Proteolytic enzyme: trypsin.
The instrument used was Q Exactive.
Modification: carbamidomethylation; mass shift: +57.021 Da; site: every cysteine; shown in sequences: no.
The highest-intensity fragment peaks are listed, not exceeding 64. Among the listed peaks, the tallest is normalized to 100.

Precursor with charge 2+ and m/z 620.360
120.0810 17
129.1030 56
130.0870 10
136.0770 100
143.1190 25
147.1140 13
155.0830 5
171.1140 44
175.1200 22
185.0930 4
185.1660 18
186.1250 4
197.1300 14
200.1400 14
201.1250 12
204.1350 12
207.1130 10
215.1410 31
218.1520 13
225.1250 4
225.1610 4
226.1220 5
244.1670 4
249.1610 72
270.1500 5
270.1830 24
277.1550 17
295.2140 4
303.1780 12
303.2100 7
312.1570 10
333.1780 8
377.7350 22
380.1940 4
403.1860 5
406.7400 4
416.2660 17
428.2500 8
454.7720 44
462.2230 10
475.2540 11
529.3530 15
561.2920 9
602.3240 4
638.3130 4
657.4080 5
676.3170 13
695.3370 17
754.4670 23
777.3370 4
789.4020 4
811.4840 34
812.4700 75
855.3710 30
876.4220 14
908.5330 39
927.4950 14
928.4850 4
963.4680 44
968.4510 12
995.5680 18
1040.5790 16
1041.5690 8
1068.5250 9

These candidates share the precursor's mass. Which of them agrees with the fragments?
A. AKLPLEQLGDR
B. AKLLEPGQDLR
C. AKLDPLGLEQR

Choice C (AKLDPLGLEQR).

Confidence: 0.99
Annotated peaks:
175.12  y1
200.14  b2
295.21  b3-H2O
303.18  y2
406.74  y7++
428.25  b4
602.32  y5
812.47  y7
927.50  y8
1040.58  y9